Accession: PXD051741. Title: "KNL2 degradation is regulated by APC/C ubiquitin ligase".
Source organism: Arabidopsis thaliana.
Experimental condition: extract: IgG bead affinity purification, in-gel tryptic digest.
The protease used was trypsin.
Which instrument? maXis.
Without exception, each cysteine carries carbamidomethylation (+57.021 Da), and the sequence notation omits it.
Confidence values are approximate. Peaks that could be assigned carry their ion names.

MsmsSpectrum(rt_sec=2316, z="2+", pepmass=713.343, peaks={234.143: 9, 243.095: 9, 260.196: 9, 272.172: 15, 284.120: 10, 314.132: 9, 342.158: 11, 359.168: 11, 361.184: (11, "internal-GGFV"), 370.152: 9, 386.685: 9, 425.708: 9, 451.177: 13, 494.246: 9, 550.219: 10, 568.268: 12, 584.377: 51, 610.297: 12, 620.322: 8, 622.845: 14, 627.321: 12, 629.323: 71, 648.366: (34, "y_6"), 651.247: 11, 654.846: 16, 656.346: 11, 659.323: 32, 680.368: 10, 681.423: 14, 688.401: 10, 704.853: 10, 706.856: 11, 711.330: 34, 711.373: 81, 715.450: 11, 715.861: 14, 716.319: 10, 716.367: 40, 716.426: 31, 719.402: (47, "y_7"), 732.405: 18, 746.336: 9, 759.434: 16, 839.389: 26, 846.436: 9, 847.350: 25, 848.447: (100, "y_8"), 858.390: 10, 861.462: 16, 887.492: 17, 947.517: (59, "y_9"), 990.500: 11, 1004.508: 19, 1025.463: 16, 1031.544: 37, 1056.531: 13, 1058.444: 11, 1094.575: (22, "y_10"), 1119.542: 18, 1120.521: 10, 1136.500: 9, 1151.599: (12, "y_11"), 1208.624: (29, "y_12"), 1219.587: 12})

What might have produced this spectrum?
GCGGFVEASSSLVR
ID confidence: 99%

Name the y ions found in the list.
y6, y7, y8, y9, y10, y11 and y12.